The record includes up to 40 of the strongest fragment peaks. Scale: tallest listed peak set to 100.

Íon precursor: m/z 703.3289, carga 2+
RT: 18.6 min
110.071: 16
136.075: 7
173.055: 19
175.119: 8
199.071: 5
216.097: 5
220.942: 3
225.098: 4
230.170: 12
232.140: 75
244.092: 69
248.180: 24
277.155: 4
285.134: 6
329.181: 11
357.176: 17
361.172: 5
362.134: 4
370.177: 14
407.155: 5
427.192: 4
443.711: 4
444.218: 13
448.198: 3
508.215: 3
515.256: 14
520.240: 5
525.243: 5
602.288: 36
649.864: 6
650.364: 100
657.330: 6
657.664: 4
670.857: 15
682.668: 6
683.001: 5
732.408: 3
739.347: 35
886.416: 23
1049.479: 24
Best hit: DGAIYFHSAPDGR
Est. probability: 0.99
Next best: none
Theoretical neutral mass: 1404.6422 Da; Intensity explained: 68%; Backbone bonds with an ion: 10 of 12; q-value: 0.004; Order taken from the database: D1-G2, P10-D11
Assignments: 110.07 = imm. H | 136.08 = imm. Y | 173.06 = b2 | 175.12 = y1 | 216.10 = a3 | 225.10 = int(HS) | 232.14 = y2 | 244.09 = b3 | 277.16 = int(IY) | 285.13 = int(FH) | 329.18 = a4 | 357.18 = b4 | 361.17 = y7-H2O++ | 370.18 = y7++ | 427.19 = y4-NH3 | 443.71 = y8++ | 444.22 = y4 | 448.20 = int(YFH) | 515.26 = y5 | 520.24 = b5 | 525.24 = y9++ | 602.29 = y6 | 739.35 = y7 | 886.42 = y8 | 1049.48 = y9

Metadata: Sample organism: Oceanidesulfovibrio marinus. Sample details: run type: fraction series; strain: CS1; material: cells. Protease for the digest: trypsin. Peptides were fragmented with HCD and the spectra were recorded on Q Exactive Plus.